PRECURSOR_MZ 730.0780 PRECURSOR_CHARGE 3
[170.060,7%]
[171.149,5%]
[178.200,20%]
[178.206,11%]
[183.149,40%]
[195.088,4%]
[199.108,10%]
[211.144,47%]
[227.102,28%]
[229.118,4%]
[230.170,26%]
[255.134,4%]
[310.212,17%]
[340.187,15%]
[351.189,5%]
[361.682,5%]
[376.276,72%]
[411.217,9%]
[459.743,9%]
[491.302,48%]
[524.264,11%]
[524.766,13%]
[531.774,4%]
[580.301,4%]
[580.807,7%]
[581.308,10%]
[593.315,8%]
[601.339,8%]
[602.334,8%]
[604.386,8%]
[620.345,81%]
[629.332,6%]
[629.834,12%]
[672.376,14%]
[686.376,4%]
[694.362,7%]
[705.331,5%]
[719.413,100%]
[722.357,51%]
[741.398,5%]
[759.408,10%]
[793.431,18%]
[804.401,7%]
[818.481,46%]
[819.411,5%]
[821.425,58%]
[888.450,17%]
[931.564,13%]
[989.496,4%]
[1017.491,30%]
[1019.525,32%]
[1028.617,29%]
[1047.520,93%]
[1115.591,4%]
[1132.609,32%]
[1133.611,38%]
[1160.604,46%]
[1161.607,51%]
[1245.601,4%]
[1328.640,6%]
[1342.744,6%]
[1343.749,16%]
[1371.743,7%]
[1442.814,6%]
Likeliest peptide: GHRIEEVPELPLVVEDK(tmt)
Estimated probability: 99%
Next best: none
Mods: a TMT 6/10/11-plex tag on K17; Calculated mass: 2187.2102 Da; Precursor error: +0.9 ppm; Intensity explained: 83%; Backbone bonds with an ion: 14 of 16; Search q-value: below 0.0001; Taxon: Mus musculus; Precursor neutral mass: 2187.212 Da; Residues the ladder does not order: G1-H2, I4-E5
Assigned peaks: 376.28 = y1; 491.30 = y2; 620.35 = y3; 719.41 = y4; 818.48 = y5; 931.56 = y6; 1028.62 = y7; 195.09 = b2; 351.19 = b3; 593.32 = b5; 722.36 = b6; 361.68 = b6 2+; 821.43 = b7; 411.22 = b7 2+; 459.74 = b8 2+; 1047.52 = b9; 524.26 = b9 2+; 1160.60 = b10; 580.81 = b10 2+; 629.33 = b11 2+; 602.33 = y3-H2O; 705.33 = b6-NH3; 804.40 = b7-NH3; 694.36 = a6; 793.43 = a7; 1019.53 = a9; 1132.61 = a10; 183.15 = int LP-CO; 199.11 = int PE-CO; 211.14 = int LP; 227.10 = int PE; 229.12 = int EV; 310.21 = int PLV; 340.19 = int PEL; 230.17 = tag ion; 524.77 = b9 2+ M+1; 1133.61 = a10 M+1; 1161.61 = b10 M+1

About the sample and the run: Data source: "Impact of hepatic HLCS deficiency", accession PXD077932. Sample species: Mus musculus. Digestion of the proteins employed trypsin. The instrument was Orbitrap Fusion Lumos, and the fragmentation method was HCD.